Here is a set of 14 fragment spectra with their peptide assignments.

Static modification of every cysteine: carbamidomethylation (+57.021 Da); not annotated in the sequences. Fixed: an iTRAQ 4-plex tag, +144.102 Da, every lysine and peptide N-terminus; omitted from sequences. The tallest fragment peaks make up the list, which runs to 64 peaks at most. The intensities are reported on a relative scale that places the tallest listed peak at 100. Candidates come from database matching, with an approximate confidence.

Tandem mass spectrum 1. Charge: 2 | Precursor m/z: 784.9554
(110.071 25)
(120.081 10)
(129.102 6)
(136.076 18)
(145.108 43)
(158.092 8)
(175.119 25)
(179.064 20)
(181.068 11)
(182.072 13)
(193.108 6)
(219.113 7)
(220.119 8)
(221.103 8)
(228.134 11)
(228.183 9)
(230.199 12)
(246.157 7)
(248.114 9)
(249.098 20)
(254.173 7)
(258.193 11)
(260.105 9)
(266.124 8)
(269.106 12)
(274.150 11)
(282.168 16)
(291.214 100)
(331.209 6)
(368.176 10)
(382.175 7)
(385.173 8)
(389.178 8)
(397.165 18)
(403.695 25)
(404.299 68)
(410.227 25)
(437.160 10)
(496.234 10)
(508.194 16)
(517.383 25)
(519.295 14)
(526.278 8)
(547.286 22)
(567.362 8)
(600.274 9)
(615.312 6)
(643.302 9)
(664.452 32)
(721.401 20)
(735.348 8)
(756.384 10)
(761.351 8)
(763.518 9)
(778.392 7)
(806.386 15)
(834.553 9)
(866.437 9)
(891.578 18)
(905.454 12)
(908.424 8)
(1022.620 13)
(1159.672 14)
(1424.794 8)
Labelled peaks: y1 at 291.214; y2 at 404.299; tag ion at 145.108; y4 at 664.452; b2 at 410.227; y3 at 517.383; immonium H at 110.071; b6++ at 403.695; b3 at 547.286; int. QHM at 397.165; y7 at 891.578; b1 at 282.168; b6 at 806.386; a3 at 519.295; y9 at 1159.672; y8 at 1022.620; int. HM at 269.106; b7 at 905.454; int. GAV at 228.134; immonium F at 120.081; b5++ at 368.176; int. MGA at 260.105; y5 at 763.518; y6 at 834.553; int. QH at 266.124; b5 at 735.348; a1 at 254.173; a6 at 778.392
Top hit: HQHMGAVFLLK [99%]
Theoretical neutral mass: 1567.8901 Da | Observed mass: 1567.896 Da

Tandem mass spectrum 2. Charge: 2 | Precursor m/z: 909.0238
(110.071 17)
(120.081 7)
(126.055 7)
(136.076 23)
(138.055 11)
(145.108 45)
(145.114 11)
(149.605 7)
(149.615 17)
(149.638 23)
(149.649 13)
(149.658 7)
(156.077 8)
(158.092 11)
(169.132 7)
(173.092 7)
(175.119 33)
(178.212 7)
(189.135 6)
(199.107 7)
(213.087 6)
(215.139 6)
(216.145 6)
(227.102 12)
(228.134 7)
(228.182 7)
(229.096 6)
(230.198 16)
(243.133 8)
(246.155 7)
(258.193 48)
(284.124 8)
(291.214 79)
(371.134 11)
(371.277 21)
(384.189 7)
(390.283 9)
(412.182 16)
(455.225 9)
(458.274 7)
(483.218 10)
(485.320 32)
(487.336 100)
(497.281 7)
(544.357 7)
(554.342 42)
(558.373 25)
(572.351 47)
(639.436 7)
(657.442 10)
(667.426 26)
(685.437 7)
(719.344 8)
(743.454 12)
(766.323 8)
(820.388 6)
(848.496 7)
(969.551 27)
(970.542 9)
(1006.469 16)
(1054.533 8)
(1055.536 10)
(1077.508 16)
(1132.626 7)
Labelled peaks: y3 at 487.336; y1 at 291.214; b1 at 258.193; b4 at 572.351; tag ion at 145.108; b4-H2O at 554.342; b3 at 485.320; y8 at 969.551; b5-H2O at 667.426; y4 at 558.373; immonium Y at 136.076; b2 at 371.277; int. PEGQ at 412.182; a1 at 230.198; int. PE at 227.102; y6 at 743.454; int. PEGQA at 483.218; a5 at 657.442; y2 at 390.283; int. PEG at 284.124; a4 at 544.357; b6 at 848.496; int. IN at 228.134; int. PE-CO at 199.107; b5 at 685.437
Top hit: LINSLYPEGQAPVK [99%]
Theoretical neutral mass: 1816.0338 Da | Observed mass: 1816.033 Da

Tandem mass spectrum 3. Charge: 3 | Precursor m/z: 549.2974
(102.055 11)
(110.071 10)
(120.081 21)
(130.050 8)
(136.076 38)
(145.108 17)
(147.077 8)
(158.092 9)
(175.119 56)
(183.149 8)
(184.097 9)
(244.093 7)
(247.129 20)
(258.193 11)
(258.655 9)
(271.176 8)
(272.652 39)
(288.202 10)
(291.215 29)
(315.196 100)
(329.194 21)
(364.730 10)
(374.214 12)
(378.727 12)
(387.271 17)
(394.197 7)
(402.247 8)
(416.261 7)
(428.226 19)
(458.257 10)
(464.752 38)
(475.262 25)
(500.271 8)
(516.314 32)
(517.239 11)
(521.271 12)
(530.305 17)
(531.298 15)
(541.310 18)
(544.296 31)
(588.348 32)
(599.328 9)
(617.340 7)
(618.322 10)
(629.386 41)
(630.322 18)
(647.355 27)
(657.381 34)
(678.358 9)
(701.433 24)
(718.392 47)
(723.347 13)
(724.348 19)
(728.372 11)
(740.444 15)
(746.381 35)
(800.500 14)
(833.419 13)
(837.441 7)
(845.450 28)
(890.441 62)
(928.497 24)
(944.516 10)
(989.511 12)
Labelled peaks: y8 at 890.441; y1 at 175.119; y6 at 718.392; a4 at 629.386; b3++ at 272.652; b7++ at 464.752; b4 at 657.381; y4 at 516.314; b3 at 544.296; y5 at 647.355; b7 at 928.497; b4++ at 329.194; y3 at 387.271; tag ion at 145.108; y7 at 833.419; y9 at 989.511; b5++ at 378.727; immonium E at 102.055; y2 at 288.202; y1-NH3 at 158.092; y2-NH3 at 271.176; b8++ at 500.271; int. EN at 244.093
Top hit: RENIVGDAMEVLR [99%]
Theoretical neutral mass: 1644.8739 Da | Observed mass: 1644.870 Da

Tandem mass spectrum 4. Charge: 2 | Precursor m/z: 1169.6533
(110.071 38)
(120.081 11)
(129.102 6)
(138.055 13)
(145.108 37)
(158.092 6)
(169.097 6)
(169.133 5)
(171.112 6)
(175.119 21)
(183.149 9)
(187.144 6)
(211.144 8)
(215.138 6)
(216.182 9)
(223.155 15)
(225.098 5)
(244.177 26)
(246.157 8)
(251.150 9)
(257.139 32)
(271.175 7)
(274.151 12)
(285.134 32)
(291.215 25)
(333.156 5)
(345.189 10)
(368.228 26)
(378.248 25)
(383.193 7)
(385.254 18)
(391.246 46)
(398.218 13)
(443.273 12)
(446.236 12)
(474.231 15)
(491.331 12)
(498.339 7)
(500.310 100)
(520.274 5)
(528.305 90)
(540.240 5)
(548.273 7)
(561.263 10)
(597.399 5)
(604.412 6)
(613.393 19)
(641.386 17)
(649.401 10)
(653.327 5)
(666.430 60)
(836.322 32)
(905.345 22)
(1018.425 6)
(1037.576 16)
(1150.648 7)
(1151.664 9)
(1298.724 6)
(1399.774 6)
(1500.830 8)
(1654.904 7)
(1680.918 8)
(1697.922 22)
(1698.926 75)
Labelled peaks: a3 at 500.310; b3 at 528.305; y6 at 666.430; b2 at 391.246; immonium H at 110.071; tag ion at 145.108; int. FH-CO at 257.139; int. FH at 285.134; b1 at 244.177; y3-NH3 at 368.228; y16 at 1697.922; y1 at 175.119; a4 at 613.393; y3 at 385.254; b4 at 641.386; y10 at 1037.576; int. HL-CO at 223.155; int. FHL at 398.218; immonium F at 120.081; y6-NH3 at 649.401; int. HL at 251.150; a1 at 216.182; int. LP-CO at 183.149; int. LP at 211.144; y11 at 1150.648; y4 at 498.339; int. PTTTF at 548.273; y2-NH3 at 271.175; y1-NH3 at 158.092; int. IG at 171.112; int. PA at 169.097
Top hit: VFHLPTTTFIGGQEPALPLR [99%]
Theoretical neutral mass: 2337.2967 Da | Observed mass: 2337.292 Da

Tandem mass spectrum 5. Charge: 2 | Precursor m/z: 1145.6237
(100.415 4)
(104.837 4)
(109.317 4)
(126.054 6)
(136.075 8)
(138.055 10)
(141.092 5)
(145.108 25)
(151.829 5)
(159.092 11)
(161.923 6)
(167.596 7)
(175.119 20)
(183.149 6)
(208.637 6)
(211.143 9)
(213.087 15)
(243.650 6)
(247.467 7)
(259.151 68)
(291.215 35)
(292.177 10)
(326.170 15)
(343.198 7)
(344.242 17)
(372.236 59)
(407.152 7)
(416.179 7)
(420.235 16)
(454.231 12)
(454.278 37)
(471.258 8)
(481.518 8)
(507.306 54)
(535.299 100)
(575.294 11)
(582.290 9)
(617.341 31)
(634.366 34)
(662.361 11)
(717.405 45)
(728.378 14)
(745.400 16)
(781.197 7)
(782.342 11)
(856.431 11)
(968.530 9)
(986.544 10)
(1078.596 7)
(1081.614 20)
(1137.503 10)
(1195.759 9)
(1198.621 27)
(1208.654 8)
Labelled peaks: b3 at 535.299; b1 at 259.151; b2 at 372.236; a3 at 507.306; b5-H2O at 717.405; y2 at 454.278; y1 at 291.215; b4 at 634.366; y3 at 617.341; y8 at 1198.621; tag ion at 145.108; a2 at 344.242; y4 at 745.400; int. IPD at 326.170; int. PD at 213.087; y4-NH3 at 728.378; int. PDLQ at 454.231; y5-NH3 at 856.431; y6 at 986.544; int. PI at 211.143; int. PDLQQ at 582.290; immonium Y at 136.075; int. PI-CO at 183.149
Top hit: NLYVTFPIPDLQQYYK [99%]
Theoretical neutral mass: 2289.2289 Da | Observed mass: 2289.233 Da

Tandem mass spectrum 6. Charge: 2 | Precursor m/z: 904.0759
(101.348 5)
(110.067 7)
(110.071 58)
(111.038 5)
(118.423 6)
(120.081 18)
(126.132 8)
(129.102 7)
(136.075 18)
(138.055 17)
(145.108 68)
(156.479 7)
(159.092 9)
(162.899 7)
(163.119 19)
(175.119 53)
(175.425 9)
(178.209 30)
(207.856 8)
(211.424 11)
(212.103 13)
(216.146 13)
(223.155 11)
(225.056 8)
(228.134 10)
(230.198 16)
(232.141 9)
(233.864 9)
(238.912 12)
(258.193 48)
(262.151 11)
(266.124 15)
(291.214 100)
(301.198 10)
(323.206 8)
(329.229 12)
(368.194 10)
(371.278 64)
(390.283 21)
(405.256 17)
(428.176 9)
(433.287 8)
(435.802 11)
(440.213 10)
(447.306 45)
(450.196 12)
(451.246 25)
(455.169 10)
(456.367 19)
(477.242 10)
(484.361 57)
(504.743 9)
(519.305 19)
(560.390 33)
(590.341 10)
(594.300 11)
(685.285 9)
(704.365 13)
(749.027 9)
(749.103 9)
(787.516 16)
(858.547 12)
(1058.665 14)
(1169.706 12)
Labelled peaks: y1 at 291.214; tag ion at 145.108; b2 at 371.278; immonium H at 110.071; b3 at 484.361; b1 at 258.193; y3 at 447.306; y4 at 560.390; y2 at 390.283; a3 at 456.367; y7 at 787.516; a1 at 230.198; int. HQ at 266.124; y10 at 1058.665; y11-NH3 at 1169.706; y8 at 858.547; int. GGI at 228.134
Top hit: LLIHQSLAGGIIGVK [99%]
Theoretical neutral mass: 1806.1335 Da | Observed mass: 1806.137 Da

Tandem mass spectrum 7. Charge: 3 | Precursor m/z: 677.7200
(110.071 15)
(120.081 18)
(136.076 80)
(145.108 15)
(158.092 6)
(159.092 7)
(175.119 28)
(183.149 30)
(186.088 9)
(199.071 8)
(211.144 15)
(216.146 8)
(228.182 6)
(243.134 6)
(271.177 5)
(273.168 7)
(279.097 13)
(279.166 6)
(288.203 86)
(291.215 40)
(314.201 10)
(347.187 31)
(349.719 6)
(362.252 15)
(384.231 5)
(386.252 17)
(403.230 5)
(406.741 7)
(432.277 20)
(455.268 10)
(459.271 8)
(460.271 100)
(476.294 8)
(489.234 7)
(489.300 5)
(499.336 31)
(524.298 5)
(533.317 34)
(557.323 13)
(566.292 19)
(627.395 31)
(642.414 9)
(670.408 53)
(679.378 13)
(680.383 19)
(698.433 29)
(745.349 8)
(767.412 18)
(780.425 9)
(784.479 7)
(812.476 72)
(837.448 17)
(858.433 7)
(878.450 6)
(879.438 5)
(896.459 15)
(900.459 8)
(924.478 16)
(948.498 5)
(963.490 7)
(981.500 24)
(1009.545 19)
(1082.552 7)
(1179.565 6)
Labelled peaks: b6 at 812.476; y1 at 291.215; y4 at 533.317; b3 at 499.336; b4 at 627.395; b5 at 698.433; y8 at 1009.545; y5 at 680.383; immonium F at 120.081; y6 at 767.412; b2 at 386.252; y7 at 896.459; tag ion at 145.108; y2 at 362.252; y3 at 476.294; y3-NH3 at 459.271; b1 at 273.168; a6 at 784.479; y7-H2O at 878.450; y7-NH3 at 879.438
Top hit: QLLQANPILESFGNAK [99%]
Theoretical neutral mass: 2030.1404 Da | Observed mass: 2030.138 Da

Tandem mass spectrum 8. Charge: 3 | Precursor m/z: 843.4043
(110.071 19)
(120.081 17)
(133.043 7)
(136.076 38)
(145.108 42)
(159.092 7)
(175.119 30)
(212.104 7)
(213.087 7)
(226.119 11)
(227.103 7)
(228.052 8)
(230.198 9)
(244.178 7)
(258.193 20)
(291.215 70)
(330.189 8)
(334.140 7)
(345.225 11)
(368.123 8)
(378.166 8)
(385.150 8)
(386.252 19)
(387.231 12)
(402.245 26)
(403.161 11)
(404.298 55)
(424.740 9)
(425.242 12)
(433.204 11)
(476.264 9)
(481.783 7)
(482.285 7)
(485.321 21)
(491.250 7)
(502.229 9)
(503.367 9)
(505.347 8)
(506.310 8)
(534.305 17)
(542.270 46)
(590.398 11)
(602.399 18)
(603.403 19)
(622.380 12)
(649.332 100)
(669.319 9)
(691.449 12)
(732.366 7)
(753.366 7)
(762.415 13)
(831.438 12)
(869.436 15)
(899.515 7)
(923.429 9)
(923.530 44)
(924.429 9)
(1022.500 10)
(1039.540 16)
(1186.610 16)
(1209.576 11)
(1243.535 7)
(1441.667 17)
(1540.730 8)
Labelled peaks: b4 at 542.270; tag ion at 145.108; immonium Y at 136.076; y1 at 175.119; immonium F at 120.081; y10 at 1186.610; y9 at 1039.540; y7 at 869.436; y5 at 669.319; b2 at 330.189; b6 at 753.366; b10 at 1243.535; immonium C(cam) at 133.043
Top hit: ANPDPNCCLGVFGLSLYTTER [90%]
Theoretical neutral mass: 2527.1957 Da | Observed mass: 2527.191 Da

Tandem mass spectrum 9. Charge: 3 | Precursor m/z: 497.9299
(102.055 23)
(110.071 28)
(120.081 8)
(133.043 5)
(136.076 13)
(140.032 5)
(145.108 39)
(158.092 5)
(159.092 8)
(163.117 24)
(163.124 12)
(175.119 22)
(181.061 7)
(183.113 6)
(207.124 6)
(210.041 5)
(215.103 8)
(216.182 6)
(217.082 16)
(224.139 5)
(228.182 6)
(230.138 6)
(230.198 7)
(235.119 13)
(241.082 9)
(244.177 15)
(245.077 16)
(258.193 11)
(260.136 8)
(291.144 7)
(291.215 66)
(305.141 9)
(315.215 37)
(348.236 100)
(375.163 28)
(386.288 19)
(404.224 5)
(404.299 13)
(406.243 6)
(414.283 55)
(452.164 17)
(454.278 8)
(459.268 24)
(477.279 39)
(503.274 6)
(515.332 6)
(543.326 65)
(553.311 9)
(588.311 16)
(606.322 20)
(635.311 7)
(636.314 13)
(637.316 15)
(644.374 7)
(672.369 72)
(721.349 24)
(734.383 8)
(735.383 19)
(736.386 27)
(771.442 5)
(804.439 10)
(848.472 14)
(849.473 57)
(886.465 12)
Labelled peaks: y2 at 348.236; b5 at 672.369; y1 at 291.215; b4 at 543.326; b3 at 414.283; y3 at 477.279; tag ion at 145.108; b2 at 315.215; y3-H2O at 459.268; y5 at 721.349; immonium E at 102.055; y4 at 606.322; a3 at 386.288; y4-H2O at 588.311; int. DE-CO at 217.082; int. DE at 245.077; b1 at 244.177; b7 at 886.465; int. VD at 215.103; a5 at 644.374; a4 at 515.332; y3-H2O++ at 230.138; a1 at 216.182; b6 at 771.442
Top hit: VAVEEVDEEGK [99%]
Theoretical neutral mass: 1490.7708 Da | Observed mass: 1490.768 Da

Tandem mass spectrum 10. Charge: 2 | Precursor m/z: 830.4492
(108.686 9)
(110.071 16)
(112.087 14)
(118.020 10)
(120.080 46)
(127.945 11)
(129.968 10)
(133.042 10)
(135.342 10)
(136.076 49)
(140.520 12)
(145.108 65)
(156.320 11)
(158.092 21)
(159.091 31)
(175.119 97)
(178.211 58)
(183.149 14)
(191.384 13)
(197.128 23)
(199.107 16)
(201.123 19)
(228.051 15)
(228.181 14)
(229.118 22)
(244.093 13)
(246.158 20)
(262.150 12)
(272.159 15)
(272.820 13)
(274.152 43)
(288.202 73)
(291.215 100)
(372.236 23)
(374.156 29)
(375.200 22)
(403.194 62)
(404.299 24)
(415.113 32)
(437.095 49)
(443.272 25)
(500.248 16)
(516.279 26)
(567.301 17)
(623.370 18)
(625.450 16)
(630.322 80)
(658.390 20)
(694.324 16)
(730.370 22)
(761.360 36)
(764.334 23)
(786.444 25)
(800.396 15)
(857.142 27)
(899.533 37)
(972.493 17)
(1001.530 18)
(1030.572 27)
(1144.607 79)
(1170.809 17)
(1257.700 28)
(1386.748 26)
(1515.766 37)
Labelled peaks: y1 at 175.119; b4 at 630.322; y10 at 1144.607; y2 at 288.202; tag ion at 145.108; b2 at 403.194; b1 at 274.152; y8 at 899.533; b5 at 761.360; y11 at 1257.700; y9 at 1030.572; y12 at 1386.748; b3 at 516.279; y7 at 786.444; a2 at 375.200; y1-NH3 at 158.092; y6 at 658.390; a1 at 246.158; immonium R-NH3 at 112.087
Top hit: EELNMIQGALELR [99%]
Theoretical neutral mass: 1658.8783 Da | Observed mass: 1658.884 Da

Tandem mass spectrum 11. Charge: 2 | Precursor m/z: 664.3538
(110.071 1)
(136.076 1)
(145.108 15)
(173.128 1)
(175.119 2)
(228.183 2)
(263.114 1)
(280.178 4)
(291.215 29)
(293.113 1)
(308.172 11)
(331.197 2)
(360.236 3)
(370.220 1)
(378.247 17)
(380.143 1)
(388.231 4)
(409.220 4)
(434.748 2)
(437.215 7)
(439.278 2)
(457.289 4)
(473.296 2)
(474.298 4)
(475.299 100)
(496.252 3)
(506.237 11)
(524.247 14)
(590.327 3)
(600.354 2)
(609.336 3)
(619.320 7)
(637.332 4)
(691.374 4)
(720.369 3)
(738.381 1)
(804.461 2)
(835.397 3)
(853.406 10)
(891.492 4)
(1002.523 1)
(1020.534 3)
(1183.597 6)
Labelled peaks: y3 at 475.299; y1 at 291.215; y2 at 378.247; tag ion at 145.108; b3 at 524.247; b3-H2O at 506.237; b1 at 308.172; b6 at 853.406; b2 at 437.215; b4-H2O at 619.320; y3-H2O at 457.289; a1 at 280.178; y5 at 691.374; b4 at 637.332; y7 at 891.492; a2 at 409.220; y4 at 590.327; b5-H2O at 720.369; a4 at 609.336; b6-H2O at 835.397; a3 at 496.252; y2-H2O at 360.236; y8 at 1020.534; y6 at 804.461; immonium Y at 136.076; b5 at 738.381; y8-H2O at 1002.523
Top hit: YESLTDPSK [99%]
Theoretical neutral mass: 1326.6911 Da | Observed mass: 1326.693 Da

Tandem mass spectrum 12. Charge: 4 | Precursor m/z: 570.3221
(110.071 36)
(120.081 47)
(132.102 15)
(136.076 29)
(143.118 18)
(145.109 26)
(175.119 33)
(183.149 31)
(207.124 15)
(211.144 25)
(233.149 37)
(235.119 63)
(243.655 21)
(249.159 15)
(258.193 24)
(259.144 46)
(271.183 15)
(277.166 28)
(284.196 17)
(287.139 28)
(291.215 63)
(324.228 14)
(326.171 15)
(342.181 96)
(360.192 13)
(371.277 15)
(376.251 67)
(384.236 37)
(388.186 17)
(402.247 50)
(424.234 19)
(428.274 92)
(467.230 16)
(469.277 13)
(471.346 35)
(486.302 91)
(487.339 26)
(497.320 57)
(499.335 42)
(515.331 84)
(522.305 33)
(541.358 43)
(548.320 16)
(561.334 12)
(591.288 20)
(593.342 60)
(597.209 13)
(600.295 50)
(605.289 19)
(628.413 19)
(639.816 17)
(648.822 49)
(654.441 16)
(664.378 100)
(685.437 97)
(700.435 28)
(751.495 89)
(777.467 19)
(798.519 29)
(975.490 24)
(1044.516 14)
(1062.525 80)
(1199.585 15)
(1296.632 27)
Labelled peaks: b6 at 685.437; y4 at 486.302; b4 at 515.331; y9 at 1062.525; b4-H2O at 497.320; b3 at 402.247; y10++ at 600.295; y11++ at 648.822; b3-H2O at 384.236; immonium H at 110.071; y1 at 175.119; b7 at 798.519; y6 at 700.435; y11 at 1296.632; a4 at 487.339; tag ion at 145.109; b1 at 258.193; y8 at 975.490; y4++ at 243.655; y10-H2O++ at 591.288; b5 at 628.413; y11-H2O++ at 639.816; int. LLG at 284.196; y10 at 1199.585; y9-H2O at 1044.516; y4-NH3 at 469.277; int. PHSCD at 597.209
Top hit: IGSLLGLLAPHSCDTLPTIR [99%]
Theoretical neutral mass: 2277.2637 Da | Observed mass: 2277.259 Da

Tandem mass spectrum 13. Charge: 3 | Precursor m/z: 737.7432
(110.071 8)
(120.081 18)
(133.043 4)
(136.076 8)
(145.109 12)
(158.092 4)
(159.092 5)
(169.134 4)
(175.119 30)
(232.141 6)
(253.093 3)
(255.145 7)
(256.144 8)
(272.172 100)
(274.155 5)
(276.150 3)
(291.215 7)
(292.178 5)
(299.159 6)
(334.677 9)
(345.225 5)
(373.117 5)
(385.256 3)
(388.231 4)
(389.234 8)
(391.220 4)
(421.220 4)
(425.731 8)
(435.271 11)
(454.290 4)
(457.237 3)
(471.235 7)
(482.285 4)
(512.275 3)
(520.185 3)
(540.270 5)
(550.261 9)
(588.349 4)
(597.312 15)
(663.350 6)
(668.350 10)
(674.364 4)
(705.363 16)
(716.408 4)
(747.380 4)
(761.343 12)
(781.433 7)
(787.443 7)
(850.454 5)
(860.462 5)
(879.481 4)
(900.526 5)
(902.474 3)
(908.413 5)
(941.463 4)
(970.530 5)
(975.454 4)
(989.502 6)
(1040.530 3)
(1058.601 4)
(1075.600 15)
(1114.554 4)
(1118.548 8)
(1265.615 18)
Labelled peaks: y2 at 272.172; y1 at 175.119; b4 at 597.312; tag ion at 145.109; b5 at 668.350; b5++ at 334.677; immonium H at 110.071; y2-NH3 at 255.145; b6 at 781.433; b7++ at 471.235; b4++ at 299.159; b1 at 232.141; b2 at 345.225; b15++ at 970.530; int. KD at 388.231; a3 at 454.290; b7 at 941.463; y8 at 1058.601; immonium C(cam) at 133.043; b6++ at 391.220; y1-NH3 at 158.092; b3 at 482.285; int. TVKD at 588.349; b8 at 1040.530; int. HD at 253.093
Top hit: SLHDALCVLAQTVKDPR [99%]
Theoretical neutral mass: 2210.2085 Da | Observed mass: 2210.208 Da

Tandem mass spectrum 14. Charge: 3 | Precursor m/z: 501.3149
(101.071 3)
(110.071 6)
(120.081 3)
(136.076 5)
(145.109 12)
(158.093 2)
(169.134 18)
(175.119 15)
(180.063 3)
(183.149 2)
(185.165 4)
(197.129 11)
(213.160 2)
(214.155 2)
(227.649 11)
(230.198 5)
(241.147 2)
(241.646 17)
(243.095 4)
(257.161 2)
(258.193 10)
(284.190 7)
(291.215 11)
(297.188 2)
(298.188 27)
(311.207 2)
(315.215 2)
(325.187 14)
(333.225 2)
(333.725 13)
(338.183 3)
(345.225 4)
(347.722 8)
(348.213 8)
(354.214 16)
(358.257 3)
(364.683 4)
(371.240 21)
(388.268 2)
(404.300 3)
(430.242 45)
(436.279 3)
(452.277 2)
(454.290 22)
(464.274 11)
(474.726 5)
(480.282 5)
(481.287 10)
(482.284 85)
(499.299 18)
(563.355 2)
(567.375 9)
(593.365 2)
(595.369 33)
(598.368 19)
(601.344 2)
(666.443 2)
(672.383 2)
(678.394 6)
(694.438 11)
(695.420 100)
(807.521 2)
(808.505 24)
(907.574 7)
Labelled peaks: y6 at 695.420; b3 at 482.284; b4 at 595.369; b4++ at 298.188; y7 at 808.505; y8++ at 454.290; y3 at 371.240; y5 at 598.368; y4 at 499.299; int. PV-CO at 169.134; b3++ at 241.646; y3-NH3 at 354.214; y1 at 175.119; int. PVQ at 325.187; tag ion at 145.109; b3-H2O at 464.274; b5 at 694.438; int. PV at 197.129; y4-H2O at 481.287; b1 at 258.193; a4 at 567.375; b5++ at 347.722; y6++ at 348.213; y8 at 907.574; immonium H at 110.071; y6-NH3 at 678.394; a1 at 230.198; int. LV-CO at 185.165; b2 at 345.225; immonium Q at 101.071; int. SHL at 338.183; y2-NH3 at 257.161; y1-NH3 at 158.093; a5 at 666.443; b6 at 807.521; int. LV at 213.160
Top hit: ISHLVLPVQPVR [99%]
Theoretical neutral mass: 1500.9262 Da | Observed mass: 1500.923 Da

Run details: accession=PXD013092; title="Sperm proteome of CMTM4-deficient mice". Sampled organism(s): Mus musculus. Conditions of this sample: material: sperm; itraq mix: Cmtm4 knockout and wild type. The proteins had been digested by trypsin. Measured on Q Exactive.